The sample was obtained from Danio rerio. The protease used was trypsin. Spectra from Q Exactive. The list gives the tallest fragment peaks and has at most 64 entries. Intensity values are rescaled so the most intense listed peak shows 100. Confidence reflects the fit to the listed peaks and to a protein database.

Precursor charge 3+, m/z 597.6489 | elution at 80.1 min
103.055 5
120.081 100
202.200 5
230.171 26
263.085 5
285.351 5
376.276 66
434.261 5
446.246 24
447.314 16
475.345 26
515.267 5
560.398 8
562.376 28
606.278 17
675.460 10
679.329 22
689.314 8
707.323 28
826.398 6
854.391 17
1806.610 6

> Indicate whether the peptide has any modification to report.
Yes, specifically a TMT 6/10/11-plex tag on the N-terminus, carbamidomethylation on C3 and a TMT 6/10/11-plex tag on K11.

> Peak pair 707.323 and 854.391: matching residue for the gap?
Here the gap is 147.068, a match for phenylalanine (F) with its residue mass of 147.068.

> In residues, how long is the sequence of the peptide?
Residue count: 11.

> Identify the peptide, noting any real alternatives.
1) [TMT6plex]-TDC[Carbamidomethyl]TFFDLSVK[TMT6plex] 0.99

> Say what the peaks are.
- imm F, 120.081
- whole tag, 230.171
- y1, 376.276
- b2, 446.246
- y2, 475.345
- y3, 562.376
- b3, 606.278
- y4, 675.460
- a4, 679.329
- b4-H2O, 689.314
- b4, 707.323
- a5, 826.398
- b5, 854.391

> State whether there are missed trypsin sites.
None.

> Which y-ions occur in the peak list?
y1, y2, y3 and y4.

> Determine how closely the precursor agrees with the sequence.
The theoretical m/z is 597.6515, which gives an error of -4.3 ppm.

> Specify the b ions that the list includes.
b2, b3, b4 and b5.